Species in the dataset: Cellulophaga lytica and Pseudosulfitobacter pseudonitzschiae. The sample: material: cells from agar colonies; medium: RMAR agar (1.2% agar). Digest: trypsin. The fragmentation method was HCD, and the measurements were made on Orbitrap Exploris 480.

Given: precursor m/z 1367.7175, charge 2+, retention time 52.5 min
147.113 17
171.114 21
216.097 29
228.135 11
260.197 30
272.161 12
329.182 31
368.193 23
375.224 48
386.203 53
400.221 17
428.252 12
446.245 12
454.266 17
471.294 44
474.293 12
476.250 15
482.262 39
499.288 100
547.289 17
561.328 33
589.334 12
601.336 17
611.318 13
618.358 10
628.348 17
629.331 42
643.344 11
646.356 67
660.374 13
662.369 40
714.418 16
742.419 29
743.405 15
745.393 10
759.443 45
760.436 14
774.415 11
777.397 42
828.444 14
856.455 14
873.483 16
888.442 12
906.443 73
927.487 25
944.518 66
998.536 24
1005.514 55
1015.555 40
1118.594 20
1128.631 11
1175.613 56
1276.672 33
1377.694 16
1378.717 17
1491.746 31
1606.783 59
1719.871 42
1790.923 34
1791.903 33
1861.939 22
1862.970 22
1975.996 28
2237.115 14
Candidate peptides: {"AVTNIFINAAIDNTTGLVEDTSVDIK": "99%"}
Modified residues: none
Precursor mass error: +4.8 ppm
Intensity explained: 84%
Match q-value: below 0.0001
Measured neutral mass: 2733.420 Da
Residues whose order the peaks leave open: A1-V2
Labelled peaks:
- y1, 147.113
- b2, 171.114
- int. TN, 216.097
- int. NI, 228.135
- y2, 260.197
- b3, 272.161
- int. TNI, 329.182
- b4-H2O, 368.193
- y3, 375.224
- b4, 386.203
- int. VTNI, 428.252
- a5, 471.294
- y4, 474.293
- int. TNIF, 476.250
- b5-NH3, 482.262
- b5, 499.288
- y5, 561.328
- a6, 618.358
- b6-H2O, 628.348
- b6-NH3, 629.331
- b6, 646.356
- y6, 662.369
- b7-NH3, 742.419
- b7, 759.443
- y7, 777.397
- b8-NH3, 856.455
- b8, 873.483
- y8-H2O, 888.442
- y8, 906.443
- b9-NH3, 927.487
- b9, 944.518
- b10-NH3, 998.536
- y9, 1005.514
- b10, 1015.555
- y10, 1118.594
- b11, 1128.631
- y11, 1175.613
- y12, 1276.672
- y13, 1377.694
- y14, 1491.746
- y15, 1606.783
- y16, 1719.871
- y17, 1790.923
- y18, 1861.939
- y19, 1975.996